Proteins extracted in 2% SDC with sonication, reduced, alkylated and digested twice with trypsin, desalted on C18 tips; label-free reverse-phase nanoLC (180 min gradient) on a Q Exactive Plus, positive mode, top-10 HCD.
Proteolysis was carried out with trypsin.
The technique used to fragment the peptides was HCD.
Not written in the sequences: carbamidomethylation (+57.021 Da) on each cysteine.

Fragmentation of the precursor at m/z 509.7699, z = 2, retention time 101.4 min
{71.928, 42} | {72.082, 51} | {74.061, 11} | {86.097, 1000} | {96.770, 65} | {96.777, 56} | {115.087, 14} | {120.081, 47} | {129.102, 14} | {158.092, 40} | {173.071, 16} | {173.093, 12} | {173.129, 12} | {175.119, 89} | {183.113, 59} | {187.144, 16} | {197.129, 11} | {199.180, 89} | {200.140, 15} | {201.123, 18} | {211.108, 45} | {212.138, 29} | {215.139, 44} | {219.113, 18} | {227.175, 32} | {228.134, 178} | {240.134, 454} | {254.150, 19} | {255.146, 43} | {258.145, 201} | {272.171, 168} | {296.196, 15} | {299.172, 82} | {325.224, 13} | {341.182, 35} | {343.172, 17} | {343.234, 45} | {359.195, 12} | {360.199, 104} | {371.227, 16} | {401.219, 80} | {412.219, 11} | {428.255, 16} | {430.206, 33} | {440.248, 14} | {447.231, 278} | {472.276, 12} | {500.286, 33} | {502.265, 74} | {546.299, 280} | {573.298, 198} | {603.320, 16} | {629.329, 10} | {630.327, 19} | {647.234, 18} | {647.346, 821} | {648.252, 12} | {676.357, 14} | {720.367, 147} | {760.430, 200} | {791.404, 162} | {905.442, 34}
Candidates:
  LNAFATEPR, probability 99%
PTMs: none; Chemical formula: C45H71N13O14; Theoretical neutral mass: 1017.5243 Da; Mass error: +0.9 ppm; Intensity explained: 43%; Backbone bonds with an ion: 8 of 8; Residues whose order the peaks leave open: none
Ion assignments: 74.061 = Imm-T | 86.097 = Imm-L/I | 120.081 = Imm-F | 158.092 = y1-NH3 | 173.093 = int(AT) | 175.119 = y1 | 200.140 = a2 | 211.108 = b2-NH3 | 219.113 = int(AF) | 228.134 = b2 | 255.146 = y2-NH3 | 272.171 = y2 | 299.172 = b3 | 401.219 = y3 | 502.265 = y4 | 573.298 = y5 | 720.367 = y6 | 791.404 = y7 | 905.442 = y8